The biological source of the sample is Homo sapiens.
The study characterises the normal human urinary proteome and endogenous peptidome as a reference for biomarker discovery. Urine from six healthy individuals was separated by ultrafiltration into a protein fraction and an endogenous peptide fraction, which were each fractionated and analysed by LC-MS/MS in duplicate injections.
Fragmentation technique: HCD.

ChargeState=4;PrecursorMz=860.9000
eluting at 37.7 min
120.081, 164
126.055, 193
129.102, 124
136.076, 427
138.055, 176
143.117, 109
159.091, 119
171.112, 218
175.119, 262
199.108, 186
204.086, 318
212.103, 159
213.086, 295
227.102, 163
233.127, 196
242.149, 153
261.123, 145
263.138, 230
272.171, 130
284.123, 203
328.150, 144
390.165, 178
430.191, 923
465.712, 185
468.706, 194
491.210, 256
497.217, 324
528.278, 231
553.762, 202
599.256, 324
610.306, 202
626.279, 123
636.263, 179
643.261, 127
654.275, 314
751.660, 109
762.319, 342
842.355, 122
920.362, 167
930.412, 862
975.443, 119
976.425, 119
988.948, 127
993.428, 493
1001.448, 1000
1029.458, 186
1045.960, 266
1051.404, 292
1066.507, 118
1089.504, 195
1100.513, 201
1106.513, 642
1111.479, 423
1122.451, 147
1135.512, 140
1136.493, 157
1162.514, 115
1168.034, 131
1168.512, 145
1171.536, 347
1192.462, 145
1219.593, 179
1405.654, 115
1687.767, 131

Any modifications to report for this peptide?
Modified: yes (carbamidomethylation on C15 and carbamidomethylation on C26).

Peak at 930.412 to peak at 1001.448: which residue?
Observed difference: 71.036. Matching residue: alanine (A). Residue mass: 71.037.

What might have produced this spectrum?
TPEYYPNAGLIMNYC[Carbamidomethyl]RNPDAVAAPYC[Carbamidomethyl]YTR
Estimated confidence: 85%

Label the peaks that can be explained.
175.119 [y1] | 599.256 [y4] | 762.319 [y5] | 430.191 [y6++] | 930.412 [y7] | 465.712 [y7++] | 1001.448 [y8] | 1100.513 [y9] | 1171.536 [y10] | 988.948 [y16++] | 1045.960 [y17++] | 1111.479 [y18++] | 1168.034 [y19++] | 199.108 [b2] | 328.150 [b3] | 491.210 [b4] | 654.275 [b5] | 993.428 [b9] | 1106.513 [b10] | 1219.593 [b11] | 1029.458 [b17++] | 1135.512 [b19++] | 842.355 [y6-NH3] | 636.263 [b5-H2O] | 1162.514 [b20-NH3++] | 171.112 [a2] | 626.279 [a5] | 212.103 [internal PN] | 213.086 [internal PD] | 227.102 [internal PE] | 233.127 [internal YP-CO] | 242.149 [internal AGL] | 261.123 [internal YP] | 284.123 [internal PDA] | 390.165 [internal PEY] | 136.076 [immonium Y]

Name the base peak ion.
Identity of m/z 1001.448: y8 - the last 8 residues (AAPYCYTR), charge 1+.

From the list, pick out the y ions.
y1, y4, y5, y6, y7, y8, y9, y10, y16, y17, y18 and y19.